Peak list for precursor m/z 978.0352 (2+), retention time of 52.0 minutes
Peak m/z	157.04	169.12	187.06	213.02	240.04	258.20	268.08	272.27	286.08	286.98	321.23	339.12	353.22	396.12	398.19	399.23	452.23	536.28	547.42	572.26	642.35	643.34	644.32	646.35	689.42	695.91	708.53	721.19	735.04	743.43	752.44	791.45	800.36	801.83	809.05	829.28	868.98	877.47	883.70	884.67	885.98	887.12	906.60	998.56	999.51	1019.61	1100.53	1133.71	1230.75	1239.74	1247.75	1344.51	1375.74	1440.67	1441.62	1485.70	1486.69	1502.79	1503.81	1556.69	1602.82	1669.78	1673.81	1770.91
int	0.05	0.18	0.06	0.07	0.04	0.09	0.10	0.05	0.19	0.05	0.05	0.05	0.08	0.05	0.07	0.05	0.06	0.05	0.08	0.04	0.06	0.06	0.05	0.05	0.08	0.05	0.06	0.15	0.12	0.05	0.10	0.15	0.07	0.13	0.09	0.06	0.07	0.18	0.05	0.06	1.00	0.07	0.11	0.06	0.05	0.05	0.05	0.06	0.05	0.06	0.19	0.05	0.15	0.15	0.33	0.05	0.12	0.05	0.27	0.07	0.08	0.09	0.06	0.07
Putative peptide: ALPAVQQNNLDEDLIR(+10)K(+8)
Posterior probability: 99%
PTMs: a heavy SILAC label on R16 and a heavy SILAC label on K17
Intensity explained: 48%
Bond coverage: 12 of 16
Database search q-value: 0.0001
Source protein: Ubiquitin-like modifier-activating enzyme 1 (UBA1, P22314)
Position in protein: 369-385
Precursor neutral mass: 1954.056 Da
Order not shown by the fragments: A1-L2, E12-D13, R16-K17
Explained peaks: y2 321.23, y4 547.42, y6 791.45, y7 906.60, y8 1019.61, y9 1133.71, y10 1247.75, y11 1375.74, y12 1503.81, y12++ 752.44, y13 1602.82, y13++ 801.83, y14 1673.81, y15 1770.91, y15++ 885.98, b4 353.22, b5 452.23, b7 708.53, y10-NH3 1230.75, y12-H2O 1485.70, y12-NH3 1486.69, y12-H2O++ 743.43, a2 157.04

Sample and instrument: Biological source: Homo sapiens. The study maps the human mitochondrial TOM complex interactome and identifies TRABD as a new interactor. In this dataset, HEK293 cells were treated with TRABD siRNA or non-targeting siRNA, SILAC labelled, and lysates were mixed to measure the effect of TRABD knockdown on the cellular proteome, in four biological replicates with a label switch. The sample: strain: HEK293 Flp-In T-REx; material: whole cell lysate; medium: SILAC DMEM high glucose with 10% dialyzed FBS; time: 72 h after siRNA transfection; silac mix: TRABD siRNA versus non-targeting siRNA. The peptides result from digestion with trypsin. Instrument used: Orbitrap Ascend. Fragmentation used: HCD. Expect fragment mass errors of up to 0.5 m/z.